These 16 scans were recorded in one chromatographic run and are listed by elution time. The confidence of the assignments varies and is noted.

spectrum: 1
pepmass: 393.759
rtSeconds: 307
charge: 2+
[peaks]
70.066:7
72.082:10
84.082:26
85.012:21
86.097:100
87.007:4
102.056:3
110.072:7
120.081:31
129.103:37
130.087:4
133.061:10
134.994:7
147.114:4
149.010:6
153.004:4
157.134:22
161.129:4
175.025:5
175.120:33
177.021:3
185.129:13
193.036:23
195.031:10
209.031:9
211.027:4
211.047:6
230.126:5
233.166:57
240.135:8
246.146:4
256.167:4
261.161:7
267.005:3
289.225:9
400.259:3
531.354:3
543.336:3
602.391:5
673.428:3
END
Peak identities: 147.114 is y1 | 289.225 is y2 | 531.354 is y4 | 602.391 is y5 | 673.428 is y6 | 185.129 is b2 | 256.167 is b3 | 129.103 is y1-H2O | 130.087 is y1-NH3 | 400.259 is y3-H2O | 157.134 is a2 | 84.082 is immonium K-NH3 | 86.097 is immonium L/I | 102.056 is immonium E
Putative peptide: LAALEK[Methyl]K
Chance of being right: 70%
Other possibilities: another sequence or form, 30%

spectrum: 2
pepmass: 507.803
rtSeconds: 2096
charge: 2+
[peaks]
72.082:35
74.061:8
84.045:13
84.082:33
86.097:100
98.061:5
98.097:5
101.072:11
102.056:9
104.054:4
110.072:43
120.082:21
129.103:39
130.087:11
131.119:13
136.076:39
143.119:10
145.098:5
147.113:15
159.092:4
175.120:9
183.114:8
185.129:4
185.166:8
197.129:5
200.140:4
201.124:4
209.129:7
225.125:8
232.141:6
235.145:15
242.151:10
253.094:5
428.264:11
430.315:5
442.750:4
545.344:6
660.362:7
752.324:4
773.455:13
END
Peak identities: 175.120 is y1 | 430.315 is y3 | 545.344 is y4 | 773.455 is y6 | 242.151 is b2 | 442.750 is y7-NH3^2 | 225.125 is b2-NH3 | 84.045 is immonium Q-NH3 | 86.097 is immonium L/I | 101.072 is immonium Q
Putative peptide: LQIDDIK[Methyl]R
Chance of being right: 70%
Other possibilities: another sequence or form, 30%

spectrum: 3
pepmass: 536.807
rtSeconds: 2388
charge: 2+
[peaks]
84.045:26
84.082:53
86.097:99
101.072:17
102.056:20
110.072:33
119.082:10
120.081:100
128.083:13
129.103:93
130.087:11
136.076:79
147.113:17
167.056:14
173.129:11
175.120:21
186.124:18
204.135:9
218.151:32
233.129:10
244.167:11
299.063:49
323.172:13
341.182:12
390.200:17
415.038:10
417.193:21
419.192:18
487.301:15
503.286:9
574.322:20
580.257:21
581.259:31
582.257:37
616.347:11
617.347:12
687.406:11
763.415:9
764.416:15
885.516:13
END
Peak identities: nothing assigned
Putative peptide: unassigned

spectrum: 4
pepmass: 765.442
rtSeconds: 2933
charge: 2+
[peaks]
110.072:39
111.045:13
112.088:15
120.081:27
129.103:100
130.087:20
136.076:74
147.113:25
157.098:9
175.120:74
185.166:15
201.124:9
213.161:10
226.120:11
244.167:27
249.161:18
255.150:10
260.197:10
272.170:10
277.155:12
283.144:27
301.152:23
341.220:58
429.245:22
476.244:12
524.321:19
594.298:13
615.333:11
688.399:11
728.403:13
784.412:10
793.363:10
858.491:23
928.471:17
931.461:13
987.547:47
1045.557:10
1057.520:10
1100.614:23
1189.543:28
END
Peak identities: 175.120 is y1 | 476.244 is y4 | 688.399 is y6 | 858.491 is y8 | 987.547 is y9 | 1100.614 is y10 | 301.152 is b3 | 429.245 is b4 | 283.144 is b3-H2O | 524.321 is b5-H2O | 112.088 is immonium R-NH3
Putative peptide: KGDKIEAVVLSVDR isolated at M+1
Chance of being right: 99%
Formula: C66H117N19O22
Stretches of unproven order: K1-D3, A7-V8, V9-L10, S11-D13

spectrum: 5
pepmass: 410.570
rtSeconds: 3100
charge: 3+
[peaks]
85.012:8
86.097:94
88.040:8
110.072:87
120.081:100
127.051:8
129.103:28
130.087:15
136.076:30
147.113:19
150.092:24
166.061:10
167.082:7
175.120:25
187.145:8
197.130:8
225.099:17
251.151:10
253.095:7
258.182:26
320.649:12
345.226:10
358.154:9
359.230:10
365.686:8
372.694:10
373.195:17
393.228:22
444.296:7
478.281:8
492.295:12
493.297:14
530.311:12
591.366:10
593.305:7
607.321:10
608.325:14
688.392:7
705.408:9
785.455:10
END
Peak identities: 175.120 is y1 | 688.392 is y5 | 785.455 is y6 | 393.228 is y6^2 | 86.097 is immonium L/I | 120.081 is immonium F
Putative peptide: FPSLPLKEE[Methyl]R
Chance of being right: 15%
Other possibilities: FPSLPLKE[Methyl]ER, 15%; FPSLPLK[Methyl]EER, 5%; another sequence or form, 65%
Localization is not certain.

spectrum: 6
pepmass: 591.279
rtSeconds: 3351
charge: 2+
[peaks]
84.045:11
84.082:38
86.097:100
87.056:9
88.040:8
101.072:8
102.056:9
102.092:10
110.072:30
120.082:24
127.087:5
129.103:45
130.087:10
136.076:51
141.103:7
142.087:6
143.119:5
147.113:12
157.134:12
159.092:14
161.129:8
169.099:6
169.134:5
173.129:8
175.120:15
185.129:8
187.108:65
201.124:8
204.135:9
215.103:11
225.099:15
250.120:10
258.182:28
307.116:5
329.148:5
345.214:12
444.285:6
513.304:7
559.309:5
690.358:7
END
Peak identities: nothing assigned
Putative peptide: no reliable match

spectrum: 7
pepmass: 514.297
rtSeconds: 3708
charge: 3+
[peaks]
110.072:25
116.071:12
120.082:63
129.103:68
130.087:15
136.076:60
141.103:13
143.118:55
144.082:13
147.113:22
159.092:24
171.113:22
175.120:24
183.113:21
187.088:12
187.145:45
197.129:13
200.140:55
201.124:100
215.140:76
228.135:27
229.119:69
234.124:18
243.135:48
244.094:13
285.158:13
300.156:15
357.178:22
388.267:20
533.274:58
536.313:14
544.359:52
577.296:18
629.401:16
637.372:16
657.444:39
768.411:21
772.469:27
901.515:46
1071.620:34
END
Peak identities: 175.120 is y1 | 388.267 is y3 | 544.359 is y5 | 657.444 is y6 | 772.469 is y7 | 901.515 is y8 | 1071.620 is y10 | 536.313 is y10^2 | 243.135 is b2 | 357.178 is b3 | 215.140 is a2 | 228.135 is int GVA | 285.158 is int NIG | 300.156 is int GIE
Putative peptide: LENIGIEDLGVAK[Methyl]R
Chance of being right: 85%
Other possibilities: another sequence or form, 15%
Formula: C67H117N19O22
Protein: Chaperonin GroEL (groEL, Q1PY41)
Protein positions: 309-322
Stretches of unproven order: L1-E2, G5-I6, G10-V11, A12-K13

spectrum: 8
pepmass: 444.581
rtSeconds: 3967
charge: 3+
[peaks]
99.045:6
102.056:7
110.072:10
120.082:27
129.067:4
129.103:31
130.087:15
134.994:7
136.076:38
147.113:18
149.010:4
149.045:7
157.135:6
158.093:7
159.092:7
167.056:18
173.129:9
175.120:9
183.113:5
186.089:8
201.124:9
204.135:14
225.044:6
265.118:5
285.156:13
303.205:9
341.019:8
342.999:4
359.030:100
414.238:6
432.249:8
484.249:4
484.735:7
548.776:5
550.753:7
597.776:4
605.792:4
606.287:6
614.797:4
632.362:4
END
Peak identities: 147.113 is y1 | 204.135 is y2 | 303.205 is y3 | 432.249 is y4 | 632.362 is y6 | 186.089 is b2 | 285.156 is b3 | 129.103 is y1-H2O | 130.087 is y1-NH3 | 414.238 is y4-H2O | 158.093 is a2 | 102.056 is immonium E
Putative peptide: NAVVSLDSIEVGK isolated at M+1
Chance of being right: 99%
Formula: C57H99N15O21
Stretches of unproven order: N1-A2, V4-D7, S8-I9

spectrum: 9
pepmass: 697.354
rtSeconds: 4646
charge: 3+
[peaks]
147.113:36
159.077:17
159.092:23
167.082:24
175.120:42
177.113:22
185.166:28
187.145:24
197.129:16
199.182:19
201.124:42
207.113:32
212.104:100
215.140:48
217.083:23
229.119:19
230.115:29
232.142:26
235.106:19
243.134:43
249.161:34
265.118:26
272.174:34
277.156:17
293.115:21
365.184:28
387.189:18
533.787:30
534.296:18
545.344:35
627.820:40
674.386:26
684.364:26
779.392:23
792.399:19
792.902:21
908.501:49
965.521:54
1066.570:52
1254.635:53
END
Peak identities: 175.120 is y1 | 232.142 is y2 | 545.344 is y5 | 674.386 is y6 | 908.501 is y8 | 965.521 is y9 | 1066.570 is y10 | 533.787 is y10^2 | 1254.635 is y12 | 627.820 is y12^2 | 684.364 is y13^2 | 792.399 is y15^2 | 159.077 is b2 | 230.115 is b3 | 212.104 is b3-H2O | 187.145 is int IT-CO | 197.129 is int IT-H2O | 201.124 is int SI | 215.140 is int IT | 217.083 is int TD | 229.119 is int DI | 249.161 is int YI-CO | 277.156 is int YI | 387.189 is int TDIG | 792.902 is y15^2 iso1
Putative peptide: GTAYITDIGMTGPHESILGR isolated at M+1
Chance of being right: 99%
Formula: C90H145N25O30S
Protein: 2',3'-cyclic-nucleotide 2'-phosphodiesterase (ymdB, Q1PV34)
Protein positions: 192-211
Stretches of unproven order: G1-T2, Y4-I5, T6-D7, G9-M10, P13-H14, S16-L18

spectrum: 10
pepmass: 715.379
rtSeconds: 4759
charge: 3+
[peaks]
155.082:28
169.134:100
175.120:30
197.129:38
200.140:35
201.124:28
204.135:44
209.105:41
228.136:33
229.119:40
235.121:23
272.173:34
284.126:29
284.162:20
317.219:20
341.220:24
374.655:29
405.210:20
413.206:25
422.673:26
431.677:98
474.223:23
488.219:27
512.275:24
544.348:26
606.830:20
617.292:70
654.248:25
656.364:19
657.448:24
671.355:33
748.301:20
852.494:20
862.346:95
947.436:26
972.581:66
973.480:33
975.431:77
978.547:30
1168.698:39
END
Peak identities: 204.135 is y2 | 317.219 is y3 | 544.348 is y5 | 972.581 is y9 | 1168.698 is y11 | 209.105 is b2 | 748.301 is b7 | 374.655 is b7^2 | 862.346 is b8 | 431.677 is b8^2 | 975.431 is b9 | 488.219 is b9^2 | 422.673 is b8-H2O^2 | 947.436 is a9 | 169.134 is int PV-CO | 197.129 is int PV | 200.140 is int NI-CO | 201.124 is int EV-CO | 228.136 is int NI | 229.119 is int EV | 284.162 is int PVS | 341.220 is int INL | 413.206 is int PVSE | 512.275 is int PVSEV
Putative peptide: AHTGHDENIPVSEVINLIGK isolated at M+1
Chance of being right: 90%
Formula: C93H151N27O31
Protein: Phosphoribosylaminoimidazole-succinocarboxamide synthase (purC, Q1Q117)
Protein positions: 161-180
Stretches of unproven order: A1-H2, T3-E7, P10-V11, S12-I15, N16-L17, G19-K20

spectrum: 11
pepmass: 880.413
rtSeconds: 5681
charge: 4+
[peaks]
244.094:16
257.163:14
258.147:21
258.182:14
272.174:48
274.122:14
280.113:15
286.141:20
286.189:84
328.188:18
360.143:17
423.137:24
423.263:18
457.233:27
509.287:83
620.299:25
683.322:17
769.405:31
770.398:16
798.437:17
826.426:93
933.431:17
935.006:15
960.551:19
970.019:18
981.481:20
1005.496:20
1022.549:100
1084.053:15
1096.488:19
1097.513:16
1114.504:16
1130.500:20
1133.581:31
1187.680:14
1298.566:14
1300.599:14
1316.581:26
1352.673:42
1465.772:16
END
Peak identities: 509.287 is y4 | 769.405 is y6 | 826.426 is y7 | 1022.549 is y9 | 1352.673 is y12 | 1097.513 is y28^3 | 286.141 is b3 | 683.322 is b6 | 1114.504 is b10 | 1316.581 is b11 | 257.163 is y2-H2O | 1133.581 is y10-NH3 | 1096.488 is b10-H2O | 1298.566 is b11-H2O | 258.147 is a3 | 244.094 is int DQ | 274.122 is int SW | 423.137 is int C[Carbamidomethyl]FD
Putative peptide: VEGYPHSWGTW[Oxidation]IC[Carbamidomethyl]FDTTLSDQPVGPYPHQK
Chance of being right: 30%
Other possibilities: VEGYPHSW[Oxidation]GTWIC[Carbamidomethyl]FDTTLSDQPVGPYPHQK, 5%; another sequence or form, 65%
Localization is not certain.

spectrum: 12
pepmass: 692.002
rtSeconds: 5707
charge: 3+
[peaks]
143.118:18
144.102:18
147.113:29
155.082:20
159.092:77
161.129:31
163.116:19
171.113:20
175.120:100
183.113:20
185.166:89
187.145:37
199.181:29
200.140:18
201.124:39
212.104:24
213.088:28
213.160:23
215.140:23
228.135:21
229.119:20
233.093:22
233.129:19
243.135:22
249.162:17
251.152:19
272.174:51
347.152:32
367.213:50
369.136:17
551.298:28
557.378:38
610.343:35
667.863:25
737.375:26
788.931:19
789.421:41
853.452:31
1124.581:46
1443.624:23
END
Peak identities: 175.120 is y1 | 551.298 is y4 | 737.375 is y5 | 1443.624 is y10 | 213.160 is b2 | 185.166 is a2 | 159.092 is immonium W
Putative peptide: IVEC[Carbamidomethyl]KWDEEFWNYVR isolated at M+1
Chance of being right: 65%
Other possibilities: another sequence or form, 35%

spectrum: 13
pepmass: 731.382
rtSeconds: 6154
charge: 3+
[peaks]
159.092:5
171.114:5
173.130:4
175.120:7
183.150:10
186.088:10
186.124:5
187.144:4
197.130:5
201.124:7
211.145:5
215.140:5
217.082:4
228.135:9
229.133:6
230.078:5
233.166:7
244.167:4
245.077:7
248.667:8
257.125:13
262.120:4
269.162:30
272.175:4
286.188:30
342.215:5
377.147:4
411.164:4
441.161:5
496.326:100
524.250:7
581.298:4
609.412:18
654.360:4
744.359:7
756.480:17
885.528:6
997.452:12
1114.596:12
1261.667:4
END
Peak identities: 286.188 is y2 | 496.326 is y4 | 248.667 is y4^2 | 609.412 is y5 | 756.480 is y6 | 885.528 is y7 | 1114.596 is y10 | 1261.667 is y11 | 186.088 is b3 | 257.125 is b4 | 654.360 is b8 | 269.162 is y2-NH3 | 524.250 is b7-NH3 | 171.114 is int IG | 183.150 is int IP-CO | 211.145 is int IP | 217.082 is int DE-CO | 228.135 is int NI | 230.078 is int GGD | 245.077 is int DE | 262.120 is int FGG | 377.147 is int FGGD
Putative peptide: AGGAIGNINYFGGDEFIPIPR[Methyl]
Chance of being right: 70%
Other possibilities: another sequence or form, 30%

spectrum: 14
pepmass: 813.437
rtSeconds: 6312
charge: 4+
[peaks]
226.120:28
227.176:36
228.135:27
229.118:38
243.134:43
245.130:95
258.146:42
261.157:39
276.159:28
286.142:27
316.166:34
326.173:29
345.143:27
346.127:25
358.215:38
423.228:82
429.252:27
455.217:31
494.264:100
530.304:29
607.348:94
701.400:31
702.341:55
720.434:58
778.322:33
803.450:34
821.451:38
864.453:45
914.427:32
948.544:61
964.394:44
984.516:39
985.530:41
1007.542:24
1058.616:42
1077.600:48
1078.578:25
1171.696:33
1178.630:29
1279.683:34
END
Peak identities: 276.159 is y2 | 423.228 is y3 | 494.264 is y4 | 607.348 is y5 | 720.434 is y6 | 948.544 is y8 | 1077.600 is y9 | 1178.630 is y10 | 1279.683 is y11 | 701.400 is b6 | 1058.616 is b9 | 1171.696 is b10 | 864.453 is b16^2 | 985.530 is b18^2 | 258.146 is y2-H2O | 530.304 is y9-H2O^2 | 227.176 is int LI | 229.118 is int DI | 243.134 is int IE | 245.130 is int PF | 316.166 is int PAF | 326.173 is int PDI | 345.143 is int TAGD | 346.127 is int TED | 358.215 is int FIP | 429.252 is int PAFI | 455.217 is int PDIE
Putative peptide: KKEPAFIPFITAGDPDIETTEDLILAFEK isolated at M+2
Chance of being right: 90%
Formula: C151H234N32O47
Protein: Tryptophan synthase alpha chain (trpA, Q1PX46)
Protein positions: 17-45
Stretches of unproven order: K1-F6, I7-F9, T11-D16, I17-E18, D22-L23, E28-K29

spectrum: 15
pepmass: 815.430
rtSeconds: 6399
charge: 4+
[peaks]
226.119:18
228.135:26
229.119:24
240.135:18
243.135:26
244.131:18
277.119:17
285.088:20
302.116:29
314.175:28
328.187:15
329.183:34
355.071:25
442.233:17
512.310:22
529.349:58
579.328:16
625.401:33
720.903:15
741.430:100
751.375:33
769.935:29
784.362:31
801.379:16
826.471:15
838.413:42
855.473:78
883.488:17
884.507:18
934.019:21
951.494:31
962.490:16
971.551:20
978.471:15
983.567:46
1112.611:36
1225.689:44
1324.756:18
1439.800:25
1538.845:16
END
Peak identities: 529.349 is y4 | 741.430 is y6 | 855.473 is y7 | 983.567 is y8 | 1112.611 is y9 | 1225.689 is y10 | 1324.756 is y11 | 1439.800 is y12 | 1538.845 is y13 | 769.935 is y13^2 | 826.471 is y14^2 | 883.488 is y15^2 | 934.019 is y16^2 | 302.116 is b2 | 801.379 is b6 | 314.175 is y5-NH3^2 | 784.362 is b6-NH3 | 228.135 is int NL | 229.119 is int DI | 243.135 is int LE | 277.119 is int EF | 328.187 is int IVD | 329.183 is int NLT | 442.233 is int NIVD
Putative peptide: WDIKEEFESNLTNIVDVLEKNPDLQIR isolated at M+1
Chance of being right: 95%
Formula: C145H229N37O48
Protein: Exported protein (MotB_1, Q1Q250)
Protein positions: 298-324
Stretches of unproven order: W1-D2, I3-E6, F7-L11, P22-D23, L24-R27

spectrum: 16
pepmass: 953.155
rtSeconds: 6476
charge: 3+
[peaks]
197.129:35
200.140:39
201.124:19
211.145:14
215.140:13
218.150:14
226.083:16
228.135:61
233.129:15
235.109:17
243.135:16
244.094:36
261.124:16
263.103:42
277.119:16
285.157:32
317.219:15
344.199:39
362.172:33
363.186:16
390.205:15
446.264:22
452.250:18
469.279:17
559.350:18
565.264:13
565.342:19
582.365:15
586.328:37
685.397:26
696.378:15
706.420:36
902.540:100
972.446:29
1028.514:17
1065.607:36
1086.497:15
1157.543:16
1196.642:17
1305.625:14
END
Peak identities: 218.150 is y2 | 317.219 is y3 | 446.264 is y4 | 559.350 is y5 | 706.420 is y6 | 902.540 is y8 | 1065.607 is y9 | 1196.642 is y10 | 228.135 is b2 | 285.157 is b3 | 469.279 is b5 | 582.365 is b6 | 1028.514 is b10 | 201.124 is y2-NH3 | 452.250 is b5-NH3 | 565.342 is b6-NH3 | 696.378 is b7-NH3 | 200.140 is a2 | 197.129 is int PV | 215.140 is int EI-CO | 226.083 is int NE-H2O | 233.129 is int YP-CO | 243.135 is int EI | 244.094 is int NE | 261.124 is int YP | 277.119 is int EF | 344.199 is int PVF | 390.205 is int FEI | 586.328 is int PVFIE | 685.397 is int PVFIEV
Putative peptide: NLGLALMGEEFEINEMYPVFIEVAK isolated at M+1
Chance of being right: 95%
Formula: C131H202N28O39S2
Protein: Rubrerythrin-2 (rbr, Q1Q539)
Protein positions: 83-107
Stretches of unproven order: N1-L2, L4-A5, M7-E10, F11-E15, P18-V19, A24-K25

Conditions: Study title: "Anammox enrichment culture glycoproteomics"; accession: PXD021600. Organisms in this study: Candidatus Kuenenia stuttgartensis and Candidatus Brocadia sapporoensis. Enzymatic digestion was performed using trypsin. Recorded with HCD fragmentation (instrument: Q Exactive).